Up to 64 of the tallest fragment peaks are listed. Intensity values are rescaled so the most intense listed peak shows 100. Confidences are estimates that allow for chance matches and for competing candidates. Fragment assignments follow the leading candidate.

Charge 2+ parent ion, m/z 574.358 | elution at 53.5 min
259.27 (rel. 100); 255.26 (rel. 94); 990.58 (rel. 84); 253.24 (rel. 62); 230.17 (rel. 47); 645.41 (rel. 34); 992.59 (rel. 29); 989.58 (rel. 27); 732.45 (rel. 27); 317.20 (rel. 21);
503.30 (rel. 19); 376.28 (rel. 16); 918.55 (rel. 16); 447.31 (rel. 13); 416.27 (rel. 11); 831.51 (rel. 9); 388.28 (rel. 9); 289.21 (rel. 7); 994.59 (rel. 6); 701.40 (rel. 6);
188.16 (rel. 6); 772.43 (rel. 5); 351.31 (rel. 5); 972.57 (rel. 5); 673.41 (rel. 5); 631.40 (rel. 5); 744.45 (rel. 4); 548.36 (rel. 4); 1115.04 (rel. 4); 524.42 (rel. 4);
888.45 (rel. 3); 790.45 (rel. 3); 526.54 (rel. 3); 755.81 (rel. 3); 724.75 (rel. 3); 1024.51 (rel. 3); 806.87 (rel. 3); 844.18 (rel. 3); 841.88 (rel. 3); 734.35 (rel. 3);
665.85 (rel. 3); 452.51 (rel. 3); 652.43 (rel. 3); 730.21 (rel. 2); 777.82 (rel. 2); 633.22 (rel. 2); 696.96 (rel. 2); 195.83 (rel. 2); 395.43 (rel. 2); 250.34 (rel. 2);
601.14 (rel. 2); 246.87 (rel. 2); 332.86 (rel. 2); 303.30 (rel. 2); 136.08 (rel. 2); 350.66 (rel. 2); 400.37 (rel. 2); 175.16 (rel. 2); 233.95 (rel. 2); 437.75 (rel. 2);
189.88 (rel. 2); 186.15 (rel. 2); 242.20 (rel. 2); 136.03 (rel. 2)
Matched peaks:
  376.28 y1
  447.31 y2
  548.36 y3
  645.41 y4
  732.45 y5
  831.51 y6
  317.20 b1
  416.27 b2
  503.30 b3
  701.40 b5
  772.43 b6
  289.21 a1
  388.28 a2
  673.41 a5
  744.45 a6
  230.17 whole tag
Candidate: (+229.16)-SVSPTAK(+229.16)
Estimated confidence: high
Elemental formula: C45[13C]8H92N10[15N]2O15
Share of listed intensity explained: 31%
Residues whose order the peaks leave open: none

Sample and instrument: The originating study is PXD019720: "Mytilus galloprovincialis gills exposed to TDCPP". organism=Mytilus galloprovincialis. Sample details: run type: fraction series; material: gills; mixed conditions: control, solvent control (acetone) and TDCPP 10 µg/L at 7 and 28 days; extract: high pH reversed-phase peptide fraction; fraction: fraction 5. Proteins were digested with trypsin. What were the spectra measured on? LTQ Orbitrap Elite.